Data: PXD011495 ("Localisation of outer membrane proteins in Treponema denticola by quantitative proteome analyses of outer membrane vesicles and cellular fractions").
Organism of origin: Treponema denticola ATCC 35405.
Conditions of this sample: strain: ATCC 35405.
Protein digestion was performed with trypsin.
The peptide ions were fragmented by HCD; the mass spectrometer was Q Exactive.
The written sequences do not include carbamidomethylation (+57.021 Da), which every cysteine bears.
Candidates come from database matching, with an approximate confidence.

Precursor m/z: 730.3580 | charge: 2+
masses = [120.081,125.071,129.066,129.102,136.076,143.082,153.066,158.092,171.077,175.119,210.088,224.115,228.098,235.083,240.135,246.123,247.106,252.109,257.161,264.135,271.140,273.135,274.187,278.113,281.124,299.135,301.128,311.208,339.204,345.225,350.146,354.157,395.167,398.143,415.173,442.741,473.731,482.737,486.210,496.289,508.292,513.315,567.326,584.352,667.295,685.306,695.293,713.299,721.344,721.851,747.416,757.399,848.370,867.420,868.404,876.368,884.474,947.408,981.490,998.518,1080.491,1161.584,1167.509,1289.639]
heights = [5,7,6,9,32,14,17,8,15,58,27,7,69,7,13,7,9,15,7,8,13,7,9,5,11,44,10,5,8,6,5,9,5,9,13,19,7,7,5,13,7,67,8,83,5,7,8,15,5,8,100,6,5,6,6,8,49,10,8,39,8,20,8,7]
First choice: (+42.01)-GAGAYNHYAPAAVR - 85%; another sequence or form - 15%
Mods: acetylation on the N-terminus | Bond coverage: 11 of 13 | Measured neutral mass: 1458.701 Da | Residues the ladder does not order: G1-A2, P10-A11
Assignments: 747.42 [y7]; 584.35 [y6]; 228.10 [b3]; 513.32 [y5]; 175.12 [y1]; 884.47 [y8]; 299.14 [b4]; 998.52 [y9]; 136.08 [immonium Y]; 210.09 [b3-H2O]; 1161.58 [y10]; 442.74 [y8++]; 153.07 [b2-H2O]; 171.08 [b2]; 713.30 [b7]; 252.11 [internal NH]; 143.08 [a2]; 240.14 [internal APA]; 271.14 [a4]; 415.17 [internal YNH]; 496.29 [y5-NH3]; 281.12 [b4-H2O]; 947.41 [b9]; 301.13 [internal HY]; 274.19 [y2]; 876.37 [b8]; 158.09 [y1-NH3]; 567.33 [y6-NH3]; 721.85 [prec-NH3++]; 981.49 [y9-NH3]; 339.20 [internal PAAV]; 695.29 [b7-H2O]; 257.16 [y2-NH3]; 1289.64 [y12]; 273.14 [internal HY-CO]; 224.12 [internal NH-CO]; 685.31 [a7]; 129.07 [internal AG]; 345.23 [y3]; 486.21 [internal AYNH]; 278.11 [internal YN]; 848.37 [a8]